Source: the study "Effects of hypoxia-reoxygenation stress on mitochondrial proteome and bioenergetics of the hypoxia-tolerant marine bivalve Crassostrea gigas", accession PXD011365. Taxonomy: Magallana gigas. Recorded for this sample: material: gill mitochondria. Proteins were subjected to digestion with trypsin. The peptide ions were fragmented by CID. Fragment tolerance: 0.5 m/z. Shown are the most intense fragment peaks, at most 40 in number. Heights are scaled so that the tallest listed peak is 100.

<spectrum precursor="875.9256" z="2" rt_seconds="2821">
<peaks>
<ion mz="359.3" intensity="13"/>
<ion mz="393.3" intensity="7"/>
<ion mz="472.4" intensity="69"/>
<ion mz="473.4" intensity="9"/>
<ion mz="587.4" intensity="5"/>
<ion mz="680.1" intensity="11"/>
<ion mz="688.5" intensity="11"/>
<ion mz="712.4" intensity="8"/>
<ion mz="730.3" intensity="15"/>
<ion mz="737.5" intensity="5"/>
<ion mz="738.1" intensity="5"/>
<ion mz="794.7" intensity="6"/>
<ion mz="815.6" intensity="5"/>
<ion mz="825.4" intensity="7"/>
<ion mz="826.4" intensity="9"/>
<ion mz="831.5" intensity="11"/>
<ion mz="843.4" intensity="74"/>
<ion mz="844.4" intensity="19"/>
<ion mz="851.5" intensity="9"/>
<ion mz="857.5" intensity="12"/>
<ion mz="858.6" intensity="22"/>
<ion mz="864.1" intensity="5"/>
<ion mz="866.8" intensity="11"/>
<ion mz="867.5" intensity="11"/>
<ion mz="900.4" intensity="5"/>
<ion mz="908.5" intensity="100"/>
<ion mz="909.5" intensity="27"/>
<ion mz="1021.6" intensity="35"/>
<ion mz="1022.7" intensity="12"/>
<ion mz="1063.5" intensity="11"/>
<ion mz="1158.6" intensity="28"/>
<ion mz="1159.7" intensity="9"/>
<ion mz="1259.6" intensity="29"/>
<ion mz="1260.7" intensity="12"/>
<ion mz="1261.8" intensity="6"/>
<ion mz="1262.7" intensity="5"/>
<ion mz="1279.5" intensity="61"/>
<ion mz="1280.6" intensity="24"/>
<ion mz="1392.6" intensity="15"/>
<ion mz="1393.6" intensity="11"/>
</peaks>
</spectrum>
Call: YNDVTHIGYTDLPSR [99%]
PTMs: none
Elemental formula: C77H115N21O26
Precursor error: +2.5 ppm
Intensity explained: 89%
Neutral mass: 1749.837 Da
Order taken from the database: P13-R15
Ion assignments:
359.3	y3
393.3	b3
472.4	y4
473.4	y4 M+1
587.4	y5
680.1	y12^2+
688.5	y6
712.4	b6-H2O
730.3	b6
737.5	y13^2+
794.7	y14^2+
825.4	b7-H2O
826.4	b7-NH3
843.4	b7
844.4	b7 M+1
851.5	y7
866.8	precursor-H2O^2+
900.4	b8
908.5	y8
909.5	y8 M+1
1021.6	y9
1022.7	y9 M+1
1063.5	b9
1158.6	y10
1159.7	y10 M+1
1259.6	y11
1260.7	y11 M+1
1279.5	b11
1280.6	b11 M+1
1392.6	b12
1393.6	b12 M+1